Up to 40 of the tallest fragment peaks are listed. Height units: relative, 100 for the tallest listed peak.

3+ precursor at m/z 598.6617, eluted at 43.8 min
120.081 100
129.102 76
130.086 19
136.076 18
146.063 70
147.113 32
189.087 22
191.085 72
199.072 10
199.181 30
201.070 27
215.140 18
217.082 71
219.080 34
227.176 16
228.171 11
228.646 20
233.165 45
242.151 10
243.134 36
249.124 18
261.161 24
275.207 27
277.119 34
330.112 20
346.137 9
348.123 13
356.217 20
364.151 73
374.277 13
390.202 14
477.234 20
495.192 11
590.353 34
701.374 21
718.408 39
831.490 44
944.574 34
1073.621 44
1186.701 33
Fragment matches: 147.113 is y1 +K; 275.207 is y2 +K; 374.277 is y3 +V; 590.353 is y5 +SE; 718.408 is y6 +Q; 831.490 is y7 +L; 944.574 is y8 +L; 1073.621 is y9 +E; 1186.701 is y10 +I; 219.080 is b2 +MS; 348.123 is b3 +E; 495.192 is b4 +F; 129.102 is y1-H2O; 130.086 is y1-NH3; 701.374 is y6-NH3; 201.070 is b2-H2O; 330.112 is b3-H2O; 191.085 is a2; 189.087 is int SE-CO; 199.072 is int SE-H2O; 199.181 is int II-CO; 215.140 is int IE-CO; 217.082 is int SE; 227.176 is int II; 228.171 is int VK; 233.165 is int FI-CO; 242.151 is int LQ; 243.134 is int IE; 249.124 is int EF-CO; 261.161 is int FI; 277.119 is int EF; 346.137 is int SEF-H2O; 356.217 is int IIE; 364.151 is int SEF; 390.202 is int EFI; 477.234 is int SEFI; 120.081 is F immonium
Best candidate: MSEFIIELLQSEVKK (high)
Formula: C81H136N18O25S | Theoretical neutral mass: 1792.9645 Da | Matched intensity: 92% | Bond coverage: 12 of 14 | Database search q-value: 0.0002 | Observed mass: 1792.963 Da | Order not fixed by the main ion series: M1-S2, S11-E12

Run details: Digest: trypsin. Instrument and fragmentation method: Q Exactive HF, HCD.